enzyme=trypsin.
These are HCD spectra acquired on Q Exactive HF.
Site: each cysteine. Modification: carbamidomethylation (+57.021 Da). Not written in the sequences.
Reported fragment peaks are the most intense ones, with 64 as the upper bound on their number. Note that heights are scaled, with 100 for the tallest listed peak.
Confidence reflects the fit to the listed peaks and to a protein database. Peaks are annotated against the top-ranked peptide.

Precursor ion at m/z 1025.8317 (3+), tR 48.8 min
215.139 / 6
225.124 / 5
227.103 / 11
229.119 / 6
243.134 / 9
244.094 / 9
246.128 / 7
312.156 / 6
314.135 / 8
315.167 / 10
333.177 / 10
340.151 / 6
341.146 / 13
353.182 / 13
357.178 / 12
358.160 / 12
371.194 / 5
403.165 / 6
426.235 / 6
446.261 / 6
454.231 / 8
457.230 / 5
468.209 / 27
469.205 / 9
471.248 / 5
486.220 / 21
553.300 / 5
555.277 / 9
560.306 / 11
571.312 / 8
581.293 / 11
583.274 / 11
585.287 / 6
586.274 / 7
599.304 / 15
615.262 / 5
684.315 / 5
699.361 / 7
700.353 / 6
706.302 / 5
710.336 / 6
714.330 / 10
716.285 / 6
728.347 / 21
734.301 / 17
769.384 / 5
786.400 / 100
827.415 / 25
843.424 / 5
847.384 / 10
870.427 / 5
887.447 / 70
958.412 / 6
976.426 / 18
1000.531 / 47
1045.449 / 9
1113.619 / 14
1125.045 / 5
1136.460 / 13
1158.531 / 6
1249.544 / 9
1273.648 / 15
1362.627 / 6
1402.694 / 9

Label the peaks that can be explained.
y3 +EGK = 333.177; y4 +I = 446.261; y5 +N = 560.306; y7 +PE = 786.400; y8 +T = 887.447; y9 +I = 1000.531; y10 +I = 1113.619; y11 +C = 1273.648; y12 +E = 1402.694; y20++ = 1125.045; b2 +EL = 243.134; b3 +Q = 371.194; b4 +D = 486.220; b5 +I = 599.304; b6 +E = 728.347; b7 +V = 827.415; y3-H2O = 315.167; y8-NH3 = 870.427; b2-H2O = 225.124; b3-H2O = 353.182; b4-H2O = 468.209; b5-H2O = 581.293; b6-H2O = 710.336; a2 = 215.139; a5 = 571.312; a6 = 700.353; PE internal = 227.103; DI internal = 229.119; QD internal = 244.094; PES internal = 314.135; DIE-H2O internal = 340.151; PEN internal = 341.146; LQD internal = 357.178; DIE internal = 358.160; LEC internal = 403.165; PENI internal = 454.231; DIEV internal = 457.230; PENIE internal = 583.274

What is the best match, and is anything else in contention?
ELQDIEVPESFSGELECIITPENIEGK (0.99)

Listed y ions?
y3, y4, y5, y7, y8, y9, y10, y11, y12 and y20.

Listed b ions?
b2, b3, b4, b5, b6 and b7.

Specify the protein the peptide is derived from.
Titin (A0A8D0P1X1), residues 2222 to 2248; it is shared, with other genes numbering 31.